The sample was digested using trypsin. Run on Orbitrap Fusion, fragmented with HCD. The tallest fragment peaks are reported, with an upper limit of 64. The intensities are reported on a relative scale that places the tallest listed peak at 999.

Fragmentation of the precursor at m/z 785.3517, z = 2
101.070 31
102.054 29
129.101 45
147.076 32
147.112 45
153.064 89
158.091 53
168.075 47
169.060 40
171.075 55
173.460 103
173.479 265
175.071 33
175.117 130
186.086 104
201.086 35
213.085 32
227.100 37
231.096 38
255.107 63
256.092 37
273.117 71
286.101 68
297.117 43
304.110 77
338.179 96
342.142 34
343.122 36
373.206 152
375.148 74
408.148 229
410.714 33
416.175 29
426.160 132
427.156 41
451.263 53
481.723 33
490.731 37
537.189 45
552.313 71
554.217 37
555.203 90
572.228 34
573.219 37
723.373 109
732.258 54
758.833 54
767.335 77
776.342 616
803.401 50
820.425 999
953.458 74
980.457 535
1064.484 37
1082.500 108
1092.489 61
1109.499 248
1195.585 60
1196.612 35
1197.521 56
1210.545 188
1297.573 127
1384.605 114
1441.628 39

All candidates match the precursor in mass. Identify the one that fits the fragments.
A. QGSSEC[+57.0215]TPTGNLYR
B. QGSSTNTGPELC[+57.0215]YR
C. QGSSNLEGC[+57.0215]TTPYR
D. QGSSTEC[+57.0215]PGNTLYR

QGSSTEC[+57.0215]PGNTLYR, candidate D.

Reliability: 0.99
Ions assigned: y7+ (820.43), p-H2O++ (776.34), y8+ (980.46), y9+ (1109.50), y10+ (1210.55), y1+ (175.12), y11+ (1297.57), y12+ (1384.61), y6+ (723.37), b2+ (186.09), y2+ (338.18), y4+ (552.31), b3+ (273.12), b3-H2O+ (255.11), b7-H2O+ (732.26), y3+ (451.26), a2+ (158.09), y7-NH3+ (803.40), b2-H2O+ (168.08), b2-NH3+ (169.06), y13+ (1441.63), int. TE (231.10), y8++ (490.73), b3-NH3+ (256.09), b4-NH3+ (343.12), b6-H2O+ (572.23), b4-H2O+ (342.14), y7++ (410.71), int. SS (175.07), y8-H2O++ (481.72), int. SS-CO (147.08), int. TE-H2O (213.09), a1+ (101.07), imm. E (102.05)